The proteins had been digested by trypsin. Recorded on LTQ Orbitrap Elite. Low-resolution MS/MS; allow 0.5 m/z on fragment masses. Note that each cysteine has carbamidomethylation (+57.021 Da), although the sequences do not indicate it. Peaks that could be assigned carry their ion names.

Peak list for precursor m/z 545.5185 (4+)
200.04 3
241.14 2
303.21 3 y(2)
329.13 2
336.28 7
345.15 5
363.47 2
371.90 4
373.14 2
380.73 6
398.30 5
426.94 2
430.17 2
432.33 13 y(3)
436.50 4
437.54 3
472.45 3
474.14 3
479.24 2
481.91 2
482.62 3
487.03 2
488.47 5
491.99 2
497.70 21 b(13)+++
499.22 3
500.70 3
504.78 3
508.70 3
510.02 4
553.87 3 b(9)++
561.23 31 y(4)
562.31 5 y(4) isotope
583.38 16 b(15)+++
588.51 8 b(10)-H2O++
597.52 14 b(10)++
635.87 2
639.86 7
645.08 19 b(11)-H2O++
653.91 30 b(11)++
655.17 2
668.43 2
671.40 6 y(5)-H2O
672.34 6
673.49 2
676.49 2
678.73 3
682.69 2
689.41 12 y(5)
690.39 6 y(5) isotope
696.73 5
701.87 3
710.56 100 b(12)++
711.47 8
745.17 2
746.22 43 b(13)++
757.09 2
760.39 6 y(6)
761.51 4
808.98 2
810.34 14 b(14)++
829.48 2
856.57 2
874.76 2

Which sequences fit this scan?
#1 IHEEFAHQNSLLAQEEQR - 99%

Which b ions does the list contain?
b9, b10, b11, b12, b13, b14 and b15.

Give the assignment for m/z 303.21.
Assignment for m/z 303.21: y(2), i.e. the last 2 residues (QR), charge 1+.